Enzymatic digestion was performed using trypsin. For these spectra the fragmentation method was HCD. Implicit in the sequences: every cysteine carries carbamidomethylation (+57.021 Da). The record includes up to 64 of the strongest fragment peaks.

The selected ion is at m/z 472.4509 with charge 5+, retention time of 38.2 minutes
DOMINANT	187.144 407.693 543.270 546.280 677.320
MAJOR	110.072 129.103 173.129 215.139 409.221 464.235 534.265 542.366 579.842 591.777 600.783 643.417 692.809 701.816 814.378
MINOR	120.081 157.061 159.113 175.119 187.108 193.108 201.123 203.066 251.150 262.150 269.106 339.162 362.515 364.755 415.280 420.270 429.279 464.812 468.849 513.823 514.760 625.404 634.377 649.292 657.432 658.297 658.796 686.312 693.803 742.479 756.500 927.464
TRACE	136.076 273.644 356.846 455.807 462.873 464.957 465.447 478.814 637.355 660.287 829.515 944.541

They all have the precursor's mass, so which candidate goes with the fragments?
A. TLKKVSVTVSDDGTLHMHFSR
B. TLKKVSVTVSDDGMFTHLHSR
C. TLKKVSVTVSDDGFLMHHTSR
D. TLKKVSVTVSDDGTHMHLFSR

Best fit: A

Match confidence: secure
Peak annotations:
| m/z | ion |
|---|---|
| 110.07 | immonium H |
| 120.08 | immonium F |
| 159.11 | internal VS-CO |
| 173.13 | internal VT-CO |
| 175.12 | y(1) |
| 187.11 | internal VS |
| 187.14 | a(2) |
| 201.12 | internal VT |
| 203.07 | internal SD |
| 215.14 | b(2) |
| 251.15 | internal LH |
| 262.15 | y(2) |
| 269.11 | internal HM |
| 273.64 | y(4)++ |
| 339.16 | y(5)++ |
| 362.52 | y(9)+++ |
| 407.69 | y(6)++ |
| 409.22 | y(3) |
| 420.27 | b(8)-H2O++ |
| 429.28 | b(8)++ |
| 464.24 | y(7)++ |
| 468.85 | precursor-H2O^5 |
| 478.81 | b(9)++ |
| 514.76 | y(8)++ |
| 534.27 | y(9)-H2O++ |
| 543.27 | y(9)++ |
| 546.28 | y(4) |
| 579.84 | b(11)++ |
| 591.78 | y(10)-H2O++ |
| 600.78 | y(10)++ |
| 637.36 | b(12)++ |
| 649.29 | y(11)-H2O++ |
| 657.43 | b(6) |
| 658.30 | y(11)++ |
| 658.80 | y(11)++ 13C |
| 660.29 | y(5)-NH3 |
| 677.32 | y(5) |
| 692.81 | y(12)-H2O++ |
| 701.82 | y(12)++ |
| 756.50 | b(7) |
| 814.38 | y(6) |
| 927.46 | y(7) |